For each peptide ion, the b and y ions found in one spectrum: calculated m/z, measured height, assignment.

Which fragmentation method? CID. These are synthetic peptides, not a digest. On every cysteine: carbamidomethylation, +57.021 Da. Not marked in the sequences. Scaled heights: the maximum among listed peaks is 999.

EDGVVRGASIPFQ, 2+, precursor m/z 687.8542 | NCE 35
245.077 84 b2
294.145 14 y2
302.098 1 b3
357.182 2 b7²⁺
391.198 541 y3
401.167 6 b4
436.217 1 b9²⁺
438.240 1 y8²⁺
492.759 3 b10²⁺
500.235 9 b5
504.282 29 y4
537.309 2 y10²⁺
541.285 20 b11²⁺
565.819 9 y11²⁺
591.314 19 y5
614.820 56 b12²⁺
623.333 25 y12²⁺
656.336 30 b6
662.351 2 y6
713.358 3 b7
719.372 9 y7
784.395 48 b8
871.427 31 b9
875.473 15 y8
974.542 21 y9
984.511 999 b10
1073.610 1 y10
1081.564 1 b11
1130.632 15 y11
1228.632 22 b12
1245.659 1 y12

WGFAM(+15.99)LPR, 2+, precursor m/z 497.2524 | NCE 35
175.119 39 y1
244.108 389 b2
266.649 12 y4²⁺
272.172 377 y2
302.168 9 y5²⁺
375.702 322 y6²⁺
385.256 196 y3
391.176 381 b3
404.213 25 y7²⁺
462.214 146 b4
532.291 358 y4
603.328 999 y5
609.249 91 b5
722.333 199 b6
750.397 677 y6
807.418 500 y7
819.386 25 b7

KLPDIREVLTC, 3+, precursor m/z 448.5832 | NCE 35
179.048 286 y1
242.186 23 b2
280.096 354 y2
284.179 2 b5²⁺
339.239 1 b3
362.229 16 b6²⁺
389.200 42 y6²⁺
393.180 97 y3
426.751 16 b7²⁺
454.266 341 b4
476.285 195 b8²⁺
492.249 4 y4
503.255 1 y8²⁺
532.827 740 b9²⁺
551.782 5 y9²⁺
567.350 1 b5
583.351 999 b10²⁺
608.324 7 y10²⁺
621.291 7 y5
723.451 1 b6
777.392 1 y6
852.494 1 b7
890.476 1 y7
951.562 1 b8
1064.646 1 b9

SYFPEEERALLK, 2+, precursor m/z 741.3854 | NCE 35
251.103 88 b2
260.197 56 y2
365.235 1 y6²⁺
373.281 14 y3
398.171 43 b3
429.756 10 y7²⁺
444.318 25 y4
494.277 26 y8²⁺
495.224 12 b4
519.730 3 b8²⁺
542.803 999 y9²⁺
555.249 11 b9²⁺
600.419 127 y5
611.791 22 b10²⁺
616.338 846 y10²⁺
624.266 17 b5
668.333 17 b11²⁺
697.869 47 y11²⁺
729.462 110 y6
753.309 6 b6
858.504 85 y7
882.352 26 b7
987.547 68 y8
1038.453 25 b8
1084.600 855 y9
1109.490 42 b9
1222.574 172 b10
1231.668 76 y10
1335.658 215 b11

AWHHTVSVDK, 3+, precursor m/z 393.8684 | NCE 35
147.113 70 y1
181.108 1 y3²⁺
198.095 2 b3²⁺
224.624 5 y4²⁺
258.124 233 b2
262.140 25 y2
266.624 21 b4²⁺
274.158 5 y5²⁺
317.148 53 b5²⁺
324.682 33 y6²⁺
361.208 19 y3
366.682 114 b6²⁺
393.211 1 y7²⁺
395.183 2 b3
410.198 31 b7²⁺
448.240 286 y4
459.733 35 b8²⁺
461.741 999 y8²⁺
517.246 344 b9²⁺
532.242 51 b4
547.309 55 y5
554.780 120 y9²⁺
633.289 12 b5
648.356 42 y6
732.358 17 b6
785.415 22 y7
819.390 3 b7
918.458 1 b8
922.474 1 y8

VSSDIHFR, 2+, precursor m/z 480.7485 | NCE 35
175.119 56 y1
187.108 116 b2
274.140 5 b3
286.669 72 y4²⁺
320.158 1 b6²⁺
322.187 258 y2
344.182 51 y5²⁺
387.698 883 y6²⁺
389.167 114 b4
393.693 6 b7²⁺
431.214 999 y7²⁺
459.246 407 y3
502.251 51 b5
572.330 249 y4
639.310 181 b6
687.357 185 y5
774.389 644 y6
786.378 80 b7
861.421 234 y7

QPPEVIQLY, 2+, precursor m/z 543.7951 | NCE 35
182.081 673 y1
226.119 16 b2
295.165 622 y2
323.171 6 b3
423.224 307 y3
452.214 263 b4
536.308 163 y4
551.282 60 b5
635.376 73 y5
664.366 443 b6
764.419 11 y6
792.425 860 b7
861.472 13 y7
905.509 999 b8
958.524 2 y8

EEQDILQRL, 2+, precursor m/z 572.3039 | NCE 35
259.092 18 b2
265.176 1 y4²⁺
288.203 311 y2
379.232 1 y6²⁺
387.151 21 b3
416.262 439 y3
443.261 82 y7²⁺
502.178 22 b4
506.757 269 b8²⁺
507.783 14 y8²⁺
529.346 999 y4
615.262 104 b5
642.430 97 y5
728.346 68 b6
757.457 136 y6
856.405 42 b7
885.515 65 y7
1012.506 8 b8
1014.558 1 y8

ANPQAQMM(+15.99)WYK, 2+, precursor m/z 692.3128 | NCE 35
186.087 1 b2
283.140 1 b3
310.176 14 y2
411.199 4 b4
482.236 9 b5
487.217 1 y7²⁺
496.255 15 y3
599.773 999 y9²⁺
610.294 6 b6
643.291 1 y4
741.335 2 b7
774.331 11 y5
888.370 10 b8
902.390 20 y6
973.427 19 y7
1074.450 16 b9
1101.486 4 y8
1198.538 19 y9
1237.513 12 b10
1312.581 1 y10